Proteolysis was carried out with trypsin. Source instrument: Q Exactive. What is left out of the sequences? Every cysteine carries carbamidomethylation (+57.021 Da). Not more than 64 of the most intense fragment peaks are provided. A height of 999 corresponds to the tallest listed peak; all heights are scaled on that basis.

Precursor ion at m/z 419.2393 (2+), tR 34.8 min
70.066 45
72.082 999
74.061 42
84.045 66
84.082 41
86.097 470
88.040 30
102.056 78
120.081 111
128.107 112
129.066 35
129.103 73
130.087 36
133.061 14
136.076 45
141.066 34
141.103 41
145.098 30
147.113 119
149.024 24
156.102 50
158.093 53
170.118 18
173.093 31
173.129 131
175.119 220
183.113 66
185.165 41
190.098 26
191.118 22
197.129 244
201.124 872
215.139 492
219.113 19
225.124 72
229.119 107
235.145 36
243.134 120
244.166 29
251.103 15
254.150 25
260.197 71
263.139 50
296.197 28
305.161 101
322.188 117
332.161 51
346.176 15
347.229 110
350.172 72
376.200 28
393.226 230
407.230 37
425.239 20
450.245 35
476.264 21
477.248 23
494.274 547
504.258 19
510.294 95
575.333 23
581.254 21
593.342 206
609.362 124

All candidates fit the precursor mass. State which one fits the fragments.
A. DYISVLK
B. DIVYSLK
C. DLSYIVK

Answer: B (DIVYSLK).

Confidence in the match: 0.95
Ion assignments:
ion	m/z
immonium V	72.082
immonium K-NH3	84.082
immonium L/I	86.097
a1	88.040
y1-H2O	129.103
y1-NH3	130.087
immonium Y	136.076
y1	147.113
a2	201.124
b2	229.119
int VY-CO	235.145
int YS	251.103
y2	260.197
int VY	263.139
int VYS-H2O	332.161
y3	347.229
int VYS	350.172
y4	510.294
y5	609.362